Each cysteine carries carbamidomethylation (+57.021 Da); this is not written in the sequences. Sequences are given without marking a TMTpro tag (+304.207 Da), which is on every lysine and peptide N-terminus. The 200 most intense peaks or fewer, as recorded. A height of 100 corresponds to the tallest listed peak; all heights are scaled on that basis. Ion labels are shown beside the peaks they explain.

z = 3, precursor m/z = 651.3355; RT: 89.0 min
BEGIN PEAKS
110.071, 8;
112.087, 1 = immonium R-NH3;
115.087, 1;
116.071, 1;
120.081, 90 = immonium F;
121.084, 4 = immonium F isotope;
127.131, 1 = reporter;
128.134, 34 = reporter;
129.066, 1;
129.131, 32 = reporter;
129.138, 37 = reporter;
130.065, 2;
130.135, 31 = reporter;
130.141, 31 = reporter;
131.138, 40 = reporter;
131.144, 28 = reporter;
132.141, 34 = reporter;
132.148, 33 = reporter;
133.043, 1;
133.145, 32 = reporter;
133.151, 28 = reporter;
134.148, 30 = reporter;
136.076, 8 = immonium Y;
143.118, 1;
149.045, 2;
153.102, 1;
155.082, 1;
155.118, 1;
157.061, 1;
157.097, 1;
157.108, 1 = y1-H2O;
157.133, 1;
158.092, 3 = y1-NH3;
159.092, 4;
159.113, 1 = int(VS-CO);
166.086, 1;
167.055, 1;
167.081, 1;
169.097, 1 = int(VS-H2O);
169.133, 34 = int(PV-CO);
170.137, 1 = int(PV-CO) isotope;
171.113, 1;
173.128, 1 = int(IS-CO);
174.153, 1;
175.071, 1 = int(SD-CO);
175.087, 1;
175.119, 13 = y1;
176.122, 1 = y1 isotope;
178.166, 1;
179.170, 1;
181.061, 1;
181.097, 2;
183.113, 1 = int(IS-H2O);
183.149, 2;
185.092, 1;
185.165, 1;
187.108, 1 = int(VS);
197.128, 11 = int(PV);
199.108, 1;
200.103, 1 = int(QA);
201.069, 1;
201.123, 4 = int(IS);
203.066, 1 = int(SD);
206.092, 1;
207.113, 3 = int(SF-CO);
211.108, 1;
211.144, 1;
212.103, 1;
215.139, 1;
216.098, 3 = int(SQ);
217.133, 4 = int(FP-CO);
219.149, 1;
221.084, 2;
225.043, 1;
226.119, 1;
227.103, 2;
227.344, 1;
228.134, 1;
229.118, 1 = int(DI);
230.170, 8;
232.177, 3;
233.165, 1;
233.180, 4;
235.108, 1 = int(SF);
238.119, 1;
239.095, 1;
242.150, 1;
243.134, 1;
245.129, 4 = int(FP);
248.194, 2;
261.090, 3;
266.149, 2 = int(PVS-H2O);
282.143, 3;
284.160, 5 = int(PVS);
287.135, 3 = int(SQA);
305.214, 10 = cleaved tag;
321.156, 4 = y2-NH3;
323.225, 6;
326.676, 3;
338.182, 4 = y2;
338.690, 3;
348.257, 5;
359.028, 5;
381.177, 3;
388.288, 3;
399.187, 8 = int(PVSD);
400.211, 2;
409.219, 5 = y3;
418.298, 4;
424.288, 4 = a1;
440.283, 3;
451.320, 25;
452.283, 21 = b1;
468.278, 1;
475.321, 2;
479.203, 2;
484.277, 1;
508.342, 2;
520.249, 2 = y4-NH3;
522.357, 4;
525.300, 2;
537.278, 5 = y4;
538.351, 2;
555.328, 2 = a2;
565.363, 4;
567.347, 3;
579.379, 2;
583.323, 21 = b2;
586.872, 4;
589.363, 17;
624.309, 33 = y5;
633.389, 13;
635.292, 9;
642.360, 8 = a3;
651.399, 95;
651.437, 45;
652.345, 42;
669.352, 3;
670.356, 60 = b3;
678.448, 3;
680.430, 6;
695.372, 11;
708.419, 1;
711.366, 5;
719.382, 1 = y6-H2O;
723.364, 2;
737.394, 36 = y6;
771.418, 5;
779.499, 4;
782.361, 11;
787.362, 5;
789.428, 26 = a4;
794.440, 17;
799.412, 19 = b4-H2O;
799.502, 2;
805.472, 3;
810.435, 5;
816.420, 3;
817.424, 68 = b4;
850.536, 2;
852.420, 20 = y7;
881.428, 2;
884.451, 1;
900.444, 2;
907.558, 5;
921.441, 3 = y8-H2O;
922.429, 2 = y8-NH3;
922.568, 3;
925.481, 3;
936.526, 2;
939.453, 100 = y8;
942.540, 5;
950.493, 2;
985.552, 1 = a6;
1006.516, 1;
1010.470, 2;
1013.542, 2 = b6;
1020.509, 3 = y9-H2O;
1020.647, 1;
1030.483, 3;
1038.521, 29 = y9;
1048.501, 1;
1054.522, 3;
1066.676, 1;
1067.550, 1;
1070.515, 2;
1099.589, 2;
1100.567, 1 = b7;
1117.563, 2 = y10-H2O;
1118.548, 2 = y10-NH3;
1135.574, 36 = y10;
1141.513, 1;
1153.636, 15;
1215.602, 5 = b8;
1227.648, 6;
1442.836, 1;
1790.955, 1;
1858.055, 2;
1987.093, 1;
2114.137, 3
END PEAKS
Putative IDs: {"FMSFPVSDISQAYR": "99%"}
Precursor mass error: +0.6 ppm
Intensity explained: 67%
Protein: Capping protein, Arp2/3 and myosin-I linker protein 3 (Carmil3, Q5XHY1)
Location: 629-642
Organism: Rattus norvegicus
Measured neutral mass: 1950.985 Da
Order not shown by the fragments: none

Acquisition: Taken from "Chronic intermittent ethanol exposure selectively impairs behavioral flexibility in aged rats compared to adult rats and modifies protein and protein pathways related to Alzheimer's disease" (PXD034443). Sampled organism(s): Rattus norvegicus. Conditions of this sample: material: hippocampus; time: aged (70 weeks old at start); tmt mix: ethanol gavage and water gavage rats; fraction: 5. Proteins were proteolysed with trypsin. Spectra were acquired on Q Exactive HF.